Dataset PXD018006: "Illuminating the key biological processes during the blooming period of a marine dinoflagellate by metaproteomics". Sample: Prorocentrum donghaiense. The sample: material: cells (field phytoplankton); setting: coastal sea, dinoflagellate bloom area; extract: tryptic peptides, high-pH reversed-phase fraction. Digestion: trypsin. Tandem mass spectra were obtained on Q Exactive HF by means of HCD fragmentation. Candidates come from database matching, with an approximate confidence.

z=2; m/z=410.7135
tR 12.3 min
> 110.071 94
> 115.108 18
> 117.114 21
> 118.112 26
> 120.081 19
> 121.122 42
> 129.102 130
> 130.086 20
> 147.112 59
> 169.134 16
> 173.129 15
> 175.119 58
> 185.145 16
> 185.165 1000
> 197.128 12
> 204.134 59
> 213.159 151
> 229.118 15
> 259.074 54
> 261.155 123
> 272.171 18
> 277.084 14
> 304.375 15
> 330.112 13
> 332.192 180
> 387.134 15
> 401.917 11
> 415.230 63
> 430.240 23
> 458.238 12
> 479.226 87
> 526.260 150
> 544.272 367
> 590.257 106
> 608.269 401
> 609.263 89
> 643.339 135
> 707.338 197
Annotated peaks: y1 +K = 147.112 | y2 +G = 204.134 | y3 +G = 261.155 | y4 +A = 332.192 | y5 +M[+15.9949] = 479.226 | y6 +E = 608.269 | y7 +V = 707.338 | b2 +LV = 213.159 | y1-H2O = 129.102 | y1-NH3 = 130.086 | y5-CH4SO = 415.230 | y6-CH4SO = 544.272 | y6-H2O = 590.257 | y7-CH4SO = 643.339 | a2 = 185.165 | internal VE = 229.118 | internal EM[+15.9949]-H2O = 259.074 | internal EM[+15.9949] = 277.084
Ranked matches: {"LVEM[+15.9949]AGGK": "99%"}
Modifications: oxidation on M4
Monoisotopic mass: 819.4160 Da
Error: -4.4 ppm
Neutral mass: 819.412 Da